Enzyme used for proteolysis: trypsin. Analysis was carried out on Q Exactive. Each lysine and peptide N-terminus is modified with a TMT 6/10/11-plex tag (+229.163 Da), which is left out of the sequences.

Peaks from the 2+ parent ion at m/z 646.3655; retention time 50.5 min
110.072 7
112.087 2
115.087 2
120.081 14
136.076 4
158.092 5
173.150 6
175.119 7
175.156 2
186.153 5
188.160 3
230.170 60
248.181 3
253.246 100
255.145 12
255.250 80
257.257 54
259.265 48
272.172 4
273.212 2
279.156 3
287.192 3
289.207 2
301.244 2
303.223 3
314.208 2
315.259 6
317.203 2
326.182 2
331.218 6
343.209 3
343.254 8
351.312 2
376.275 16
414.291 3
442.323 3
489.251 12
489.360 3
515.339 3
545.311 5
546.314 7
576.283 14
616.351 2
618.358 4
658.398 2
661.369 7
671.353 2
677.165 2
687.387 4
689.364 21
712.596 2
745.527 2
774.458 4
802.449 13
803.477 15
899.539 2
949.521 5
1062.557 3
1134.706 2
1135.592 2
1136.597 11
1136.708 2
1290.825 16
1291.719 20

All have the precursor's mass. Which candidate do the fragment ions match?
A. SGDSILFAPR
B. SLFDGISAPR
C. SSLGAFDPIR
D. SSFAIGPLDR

Candidate A.

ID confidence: 99%
Fragment annotation: 230.170 [cleaved tag], 689.364 [b5], 1291.719 [precursor], 803.477 [y7], 120.081 [imm F], 576.283 [b4], 802.449 [b6], 255.145 [y2-NH3], 489.251 [b3], 661.369 [a5], 175.119 [y1], 949.521 [b7], 158.092 [y1-NH3], 272.172 [y2], 774.458 [a6], 343.209 [y3], 112.087 [imm R-NH3], 326.182 [y3-NH3], 671.353 [b5-H2O], 289.207 [a1], 317.203 [b1]